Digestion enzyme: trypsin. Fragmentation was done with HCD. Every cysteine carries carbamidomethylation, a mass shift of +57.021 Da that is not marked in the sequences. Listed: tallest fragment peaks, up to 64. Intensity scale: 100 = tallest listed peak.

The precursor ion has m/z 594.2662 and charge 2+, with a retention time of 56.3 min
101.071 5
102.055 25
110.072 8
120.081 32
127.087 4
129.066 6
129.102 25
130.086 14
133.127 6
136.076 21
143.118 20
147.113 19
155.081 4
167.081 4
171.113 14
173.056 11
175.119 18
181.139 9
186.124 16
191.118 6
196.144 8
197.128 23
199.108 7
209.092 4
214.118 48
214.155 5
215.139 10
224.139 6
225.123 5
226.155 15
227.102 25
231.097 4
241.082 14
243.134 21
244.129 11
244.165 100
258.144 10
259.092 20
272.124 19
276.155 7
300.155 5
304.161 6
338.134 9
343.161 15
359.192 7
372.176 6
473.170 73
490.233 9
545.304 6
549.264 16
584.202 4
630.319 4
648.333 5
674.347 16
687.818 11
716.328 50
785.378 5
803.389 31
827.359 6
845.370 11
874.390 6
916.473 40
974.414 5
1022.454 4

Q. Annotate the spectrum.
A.
Imm-E	102.055
y1-18	129.102
y1-17	130.086
y1	147.113
a2	186.124
b2	214.118
y2-18	226.155
y2	244.165
b3	343.161
y3	359.192
int(LEE)	372.176
int(PEMD)	473.170
y4	490.233
y6	716.328
y7-18	827.359
y7	845.370
y8	974.414

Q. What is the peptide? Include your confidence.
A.
  [Carbamyl]-GLEEPEMDPK [99%]

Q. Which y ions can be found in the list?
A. y1, y2, y3, y4, y6, y7 and y8.

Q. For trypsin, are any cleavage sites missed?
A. No missed cleavages.

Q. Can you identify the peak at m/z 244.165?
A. m/z 244.165 is labelled y2, which refers to the last 2 residues (PK), charge 1+.